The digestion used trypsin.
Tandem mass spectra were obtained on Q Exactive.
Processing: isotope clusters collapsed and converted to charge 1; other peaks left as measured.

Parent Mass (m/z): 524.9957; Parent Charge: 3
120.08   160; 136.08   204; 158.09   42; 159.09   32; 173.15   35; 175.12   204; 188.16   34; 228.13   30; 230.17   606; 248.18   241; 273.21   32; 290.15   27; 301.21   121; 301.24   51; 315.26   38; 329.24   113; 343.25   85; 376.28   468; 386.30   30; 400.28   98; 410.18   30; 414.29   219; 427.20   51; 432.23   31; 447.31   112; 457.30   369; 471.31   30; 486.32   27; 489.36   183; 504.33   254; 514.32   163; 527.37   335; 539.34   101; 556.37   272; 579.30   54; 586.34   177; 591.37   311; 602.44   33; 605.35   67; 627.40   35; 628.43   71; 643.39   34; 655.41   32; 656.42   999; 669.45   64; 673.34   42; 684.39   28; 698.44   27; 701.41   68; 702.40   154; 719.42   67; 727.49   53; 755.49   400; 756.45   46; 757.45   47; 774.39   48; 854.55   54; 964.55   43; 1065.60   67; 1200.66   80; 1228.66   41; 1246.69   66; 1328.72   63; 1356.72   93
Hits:
  [TMT6plex]-ALLEVVQSGAK[TMT6plex] | 0.99
Mods: a TMT 6/10/11-plex tag on the N-terminus and a TMT 6/10/11-plex tag on K11
Chemical formula: C65[13C]8H127N15[15N]2O20
Error: +0.0 ppm
Intensity explained: 54%
Cleavages seen: 10 of 10
Order not fixed by the main ion series: none
Peak identities: 376.28 -> y1 +K[TMT6plex]; 447.31 -> y2 +A; 504.33 -> y3 +G; 591.37 -> y4 +S; 719.42 -> y5 +Q; 301.21 -> b1 +[TMT6plex]-A; 414.29 -> b2 +L; 527.37 -> b3 +L; 656.42 -> b4 +E; 755.49 -> b5 +V; 854.55 -> b6 +V; 486.32 -> y3-H2O; 701.41 -> y5-H2O; 702.40 -> y5-NH3; 273.21 -> a1; 386.30 -> a2; 628.43 -> a4; 727.49 -> a5; 228.13 -> internal VQ; 230.17 -> whole tag